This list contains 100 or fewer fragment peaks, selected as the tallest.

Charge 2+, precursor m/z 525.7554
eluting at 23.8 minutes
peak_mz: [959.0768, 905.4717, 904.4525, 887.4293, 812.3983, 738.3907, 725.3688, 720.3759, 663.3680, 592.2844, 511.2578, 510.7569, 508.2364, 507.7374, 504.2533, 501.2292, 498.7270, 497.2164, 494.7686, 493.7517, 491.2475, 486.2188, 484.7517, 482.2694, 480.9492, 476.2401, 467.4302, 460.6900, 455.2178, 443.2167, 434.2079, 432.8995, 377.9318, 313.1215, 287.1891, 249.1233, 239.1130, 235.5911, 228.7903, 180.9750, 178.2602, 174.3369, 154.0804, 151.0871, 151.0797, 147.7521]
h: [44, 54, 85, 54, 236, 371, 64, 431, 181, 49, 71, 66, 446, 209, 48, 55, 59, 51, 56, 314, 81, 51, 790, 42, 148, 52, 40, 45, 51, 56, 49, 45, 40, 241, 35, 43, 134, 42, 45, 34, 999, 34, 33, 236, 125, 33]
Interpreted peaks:
ion	m/z
y2 +M[Oxidation]F	313.1215
y6	725.3688
y7 +S	812.3983
b2 +HT	239.1130
b7	738.3907
b8^2 +M[Oxidation]	443.2167
y2-CH4SO	249.1233
b6-H2O	592.2844
b7-H2O	720.3759
b8-H2O^2	434.2079
Match: HTSAVNKM[Oxidation]F (confidence 98%)
Elemental formula: C45H71N13O14S
Cleavages seen: 4 of 8
From protein: F-box only protein 4 (FBXO4, Q9UKT5)
Location: 251-259

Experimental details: Biological source: Homo sapiens. The sample: material: brain tumor tissue; clinical group: medulloblastoma; extract: HLA class I immunoprecipitation (W6/32). No enzymatic digestion preceded the measurement of these peptides. Which instrument and fragmentation? Orbitrap Fusion Lumos and CID.